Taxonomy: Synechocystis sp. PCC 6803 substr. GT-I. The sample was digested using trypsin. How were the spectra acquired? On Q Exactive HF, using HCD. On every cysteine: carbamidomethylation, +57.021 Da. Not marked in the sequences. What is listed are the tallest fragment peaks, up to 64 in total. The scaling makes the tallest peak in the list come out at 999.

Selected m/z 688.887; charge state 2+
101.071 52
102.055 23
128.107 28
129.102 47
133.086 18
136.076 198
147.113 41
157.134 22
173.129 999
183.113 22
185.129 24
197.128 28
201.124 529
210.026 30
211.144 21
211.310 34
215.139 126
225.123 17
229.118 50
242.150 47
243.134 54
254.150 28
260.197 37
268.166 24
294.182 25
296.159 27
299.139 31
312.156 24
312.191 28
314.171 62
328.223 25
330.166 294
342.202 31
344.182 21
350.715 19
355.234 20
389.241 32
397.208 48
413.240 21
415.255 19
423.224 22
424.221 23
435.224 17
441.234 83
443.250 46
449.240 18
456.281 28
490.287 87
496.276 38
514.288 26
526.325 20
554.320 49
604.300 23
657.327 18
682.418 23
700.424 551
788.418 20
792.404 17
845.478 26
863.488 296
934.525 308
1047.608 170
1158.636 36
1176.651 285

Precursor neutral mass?
M = (m/z − 1.00728) × 2 = 1375.759 Da.

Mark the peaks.
147.113 [y1 +K] | 260.197 [y2 +L] | 389.241 [y3 +E] | 490.287 [y4 +T] | 700.424 [y6 +PL] | 350.715 [y6 2+] | 863.488 [y7 +Y] | 934.525 [y8 +A] | 1047.608 [y9 +L] | 1176.651 [y10 +E] | 201.124 [b2 +TV] | 330.166 [b3 +E] | 443.250 [b4 +L] | 514.288 [b5 +A] | 129.102 [y1-H2O] | 682.418 [y6-H2O] | 342.202 [y6-NH3 2+] | 845.478 [y7-H2O] | 1158.636 [y10-H2O] | 183.113 [b2-H2O] | 312.156 [b3-H2O] | 496.276 [b5-H2O] | 173.129 [a2] | 415.255 [a4] | 157.134 [internal LA-CO] | 185.129 [internal LA] | 197.128 [internal LT-H2O] | 211.144 [internal PL] | 215.139 [internal LT] | 225.123 [internal EL-H2O] | 229.118 [internal VE] | 243.134 [internal EL] | 294.182 [internal PLT-H2O] | 296.159 [internal ELA-H2O] | 312.191 [internal PLT] | 314.171 [internal ELA] | 344.182 [internal LTE] | 413.240 [internal VELA] | 441.234 [internal PLTE] | 554.320 [internal PLTEL] | 102.055 [imm E] | 136.076 [imm Y]

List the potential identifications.
1. TVELAYPLTELK | confident, 99%

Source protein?
Aminopeptidase N (ape2, P74527), residues 546 to 557.

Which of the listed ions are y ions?
y1, y2, y3, y4, y6, y7, y8, y9 and y10.